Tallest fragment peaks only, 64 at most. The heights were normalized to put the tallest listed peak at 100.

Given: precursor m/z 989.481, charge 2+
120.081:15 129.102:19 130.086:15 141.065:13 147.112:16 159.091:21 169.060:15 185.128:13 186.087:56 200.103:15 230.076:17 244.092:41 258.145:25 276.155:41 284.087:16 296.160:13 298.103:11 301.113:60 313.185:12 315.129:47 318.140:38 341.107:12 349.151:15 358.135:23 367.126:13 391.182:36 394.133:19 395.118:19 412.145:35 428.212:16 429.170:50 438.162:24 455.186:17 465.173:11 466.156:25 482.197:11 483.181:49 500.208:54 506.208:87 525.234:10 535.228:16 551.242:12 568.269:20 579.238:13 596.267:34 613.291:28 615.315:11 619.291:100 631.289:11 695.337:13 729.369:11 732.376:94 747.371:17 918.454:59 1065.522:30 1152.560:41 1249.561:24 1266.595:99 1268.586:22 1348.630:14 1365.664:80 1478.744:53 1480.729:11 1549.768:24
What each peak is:
147.112  y1
276.155  y2
391.182  y3
506.208  y4
619.291  y5
732.376  y6
918.454  y7
1065.522  y8
1152.560  y9
1266.595  y10
1365.664  y11
1478.744  y12
186.087  b2
301.113  b3
429.170  b4
500.208  b5
613.291  b6
129.102  y1-H2O
130.086  y1-NH3
258.145  y2-H2O
568.269  y9-NH3²⁺
1249.561  y10-NH3
1348.630  y11-NH3
169.060  b2-NH3
284.087  b3-NH3
412.145  b4-NH3
482.197  b5-H2O
483.181  b5-NH3
596.267  b6-NH3
695.337  b7-NH3
185.128  int(AL)
200.103  int(QA)
230.076  int(ND)
244.092  int(DQ)
313.185  int(QAL)
315.129  int(DQA)
349.151  int(NSF)
358.135  int(NDQ)
428.212  int(DQAL)
535.228  int(NSFW)
120.081  F immonium
159.091  W immonium
Sequence: ANDQALVNSFWLLDDEK
Est. probability: 0.99
PTMs: none; Calculated mass: 1976.9480 Da; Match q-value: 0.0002; Neutral mass: 1976.947 Da; Residues the ladder does not order: A1-N2

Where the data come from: Digestion enzyme: trypsin. Instrument used: Q Exactive HF.